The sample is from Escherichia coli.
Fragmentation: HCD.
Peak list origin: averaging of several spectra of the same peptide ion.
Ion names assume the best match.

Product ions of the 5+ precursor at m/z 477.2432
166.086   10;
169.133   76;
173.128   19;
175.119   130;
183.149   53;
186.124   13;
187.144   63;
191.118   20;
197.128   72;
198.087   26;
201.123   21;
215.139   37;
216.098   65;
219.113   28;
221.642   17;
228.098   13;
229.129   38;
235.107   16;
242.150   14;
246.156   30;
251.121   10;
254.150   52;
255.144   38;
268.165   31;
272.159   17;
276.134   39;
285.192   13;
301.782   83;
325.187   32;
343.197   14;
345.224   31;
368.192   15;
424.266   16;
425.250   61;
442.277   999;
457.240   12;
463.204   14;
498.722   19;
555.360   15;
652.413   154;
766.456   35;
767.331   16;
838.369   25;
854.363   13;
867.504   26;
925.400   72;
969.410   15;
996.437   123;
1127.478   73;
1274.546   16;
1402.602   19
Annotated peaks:
mz,ion
175.119,y1 +R
246.156,y2 +A
345.224,y3 +V
442.277,y4 +P
221.642,y4(2+)
555.360,y5 +L
652.413,y6 +P
766.456,y7 +N
867.504,y8 +T
925.400,b9
463.204,b9(2+)
996.437,b10 +A
498.722,b10(2+)
1127.478,b11 +M
1274.546,b12 +F
1402.602,b14 +AG
229.129,y2-NH3
424.266,y4-H2O
425.250,y4-NH3
228.098,b3-H2O
169.133,internal-PV-CO
173.128,internal-SI-CO
187.144,internal-LT-CO
191.118,internal-FA-CO
197.128,internal-PV
198.087,internal-TN-H2O
201.123,internal-SI
215.139,internal-LT
216.098,internal-TN
219.113,internal-FA
242.150,internal-AGL
254.150,internal-GLT-H2O
268.165,internal-PVA
272.159,internal-GLT
276.134,internal-FAG
325.187,internal-NPL
343.197,internal-AGLT
Putative peptide: ASSIEHDGQAMFAGLTNPLPVAR 99%
PTMs: none; Monoisotopic mass: 2381.1798 Da; Intensity explained: 88%; Cleavages seen: 13 of 22; Protein match: Bifunctional protein TrpGD (trpGD, P00904); Position in protein: 109-131; Organism: Escherichia coli; Residues the ladder does not order: A1-Q9, A13-G14